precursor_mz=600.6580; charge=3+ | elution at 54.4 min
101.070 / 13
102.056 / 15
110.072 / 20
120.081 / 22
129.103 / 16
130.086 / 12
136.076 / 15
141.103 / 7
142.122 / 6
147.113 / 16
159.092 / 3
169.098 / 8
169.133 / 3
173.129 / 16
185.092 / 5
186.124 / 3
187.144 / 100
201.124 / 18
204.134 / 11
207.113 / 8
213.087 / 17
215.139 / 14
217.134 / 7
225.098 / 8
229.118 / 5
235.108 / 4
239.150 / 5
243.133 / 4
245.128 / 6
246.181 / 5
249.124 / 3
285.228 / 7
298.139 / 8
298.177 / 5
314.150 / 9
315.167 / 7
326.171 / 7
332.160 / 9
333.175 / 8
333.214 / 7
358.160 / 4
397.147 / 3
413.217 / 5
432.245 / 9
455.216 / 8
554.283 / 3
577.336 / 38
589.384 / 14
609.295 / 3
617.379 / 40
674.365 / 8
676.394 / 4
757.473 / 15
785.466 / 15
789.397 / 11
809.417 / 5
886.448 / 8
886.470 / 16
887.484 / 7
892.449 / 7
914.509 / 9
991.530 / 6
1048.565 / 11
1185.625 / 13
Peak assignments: 102.056 (imm. E), 120.081 (imm. F), 129.103 (y1-H2O), 130.086 (y1-NH3), 147.113 (y1), 186.124 (y2-H2O), 204.134 (y2), 239.150 (b2-NH3), 298.139 (int(PAE)), 315.167 (y3-H2O), 326.171 (int(PDL)), 333.175 (y3), 358.160 (int(DLE)), 432.245 (y4), 455.216 (int(EPDL)), 554.283 (int(PDLEV)), 589.384 (a5), 617.379 (b5), 674.365 (y6), 757.473 (a7), 785.466 (b7), 789.397 (y7), 886.448 (y8), 914.509 (b8)
Candidate: VRLTFPAEPDLEVEGK, 0.99
Mods: none
Elemental formula: C81H130N20O26
Calculated mass: 1798.9465 Da
Share of listed intensity explained: 38%
Backbone bonds with an ion: 9 of 15
Source protein: Efflux RND transporter periplasmic adaptor subunit (FUT82_12195, A0A0B7GRZ7)
Position in protein: 203-218
Neutral mass: 1798.952 Da
Probable co-eluting peptide: TLTVISHGDVTVPFSVK [z=3] - 215.139 (b2), 246.181 (y2), 333.214 (y3), 577.336 (y5), 1048.565 (y10), 1185.625 (y11)

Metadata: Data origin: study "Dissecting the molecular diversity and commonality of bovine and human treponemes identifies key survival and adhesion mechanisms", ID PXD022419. Sample details: material: cell pellet. Digestion was done with trypsin. MS/MS acquired on Q Exactive.